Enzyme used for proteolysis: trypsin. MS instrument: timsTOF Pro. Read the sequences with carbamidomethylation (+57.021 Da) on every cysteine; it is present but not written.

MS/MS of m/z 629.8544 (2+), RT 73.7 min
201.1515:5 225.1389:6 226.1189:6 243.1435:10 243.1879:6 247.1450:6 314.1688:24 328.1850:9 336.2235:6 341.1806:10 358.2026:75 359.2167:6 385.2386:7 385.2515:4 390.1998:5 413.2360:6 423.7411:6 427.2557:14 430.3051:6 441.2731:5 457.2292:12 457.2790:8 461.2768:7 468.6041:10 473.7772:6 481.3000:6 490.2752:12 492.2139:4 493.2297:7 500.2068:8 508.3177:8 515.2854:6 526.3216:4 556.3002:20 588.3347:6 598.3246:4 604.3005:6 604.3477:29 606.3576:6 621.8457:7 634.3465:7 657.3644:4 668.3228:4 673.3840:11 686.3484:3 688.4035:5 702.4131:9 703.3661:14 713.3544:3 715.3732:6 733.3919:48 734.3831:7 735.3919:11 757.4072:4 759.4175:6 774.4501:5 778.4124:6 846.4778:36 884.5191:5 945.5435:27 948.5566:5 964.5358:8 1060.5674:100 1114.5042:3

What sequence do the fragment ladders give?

The uncharged mass of the precursor at m/z 629.8544 (2+) is 1257.694 Da.

The y ions, taken from the C-terminus, build up from water plus a proton (19.018):
y 358.2026: +339.1848 = an unread stretch
y 457.2790: +99.0764 = V
y 604.3477: +147.0687 = F
y 733.3919: +129.0442 = E
y 846.4778: +113.0859 = L/I
y 945.5435: +99.0657 = V
y 1060.5674: +115.0239 = D
What is left from the last y ion to MH+: 198.13 = tentatively V + V

b series, read from the N-terminus, beginning at a proton (1.007):
b 314.1688: +313.1615 = an unread stretch
b 413.2360: +99.0672 = V
b 526.3216: +113.0856 = L/I

Putting the steps together: <gap 198.13>DVLEFV<gap 339.1848>. This is not a full sequence. L is written for L/I.

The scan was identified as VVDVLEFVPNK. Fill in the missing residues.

198.13: VV, 198.137 by calculation
339.1848: PNK, 339.191 by calculation
Total: 1257.697 Da calculated, 1257.694 Da from the precursor.

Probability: 99%
Fragment annotation: 247.1450: internal FV, 314.1688: b3+, 328.1850: internal DVL, 341.1806: y3-NH3+, 358.2026: y3+, 413.2360: b4+, 423.7411: y7++, 427.2557: internal VDVL, 457.2292: internal DVLE, 457.2790: y4+, 508.3177: b5-H2O+, 526.3216: b5+, 604.3477: y5+, 715.3732: y6-H2O+, 733.3919: y6+, 846.4778: y7+, 945.5435: y8+, 1060.5674: y9+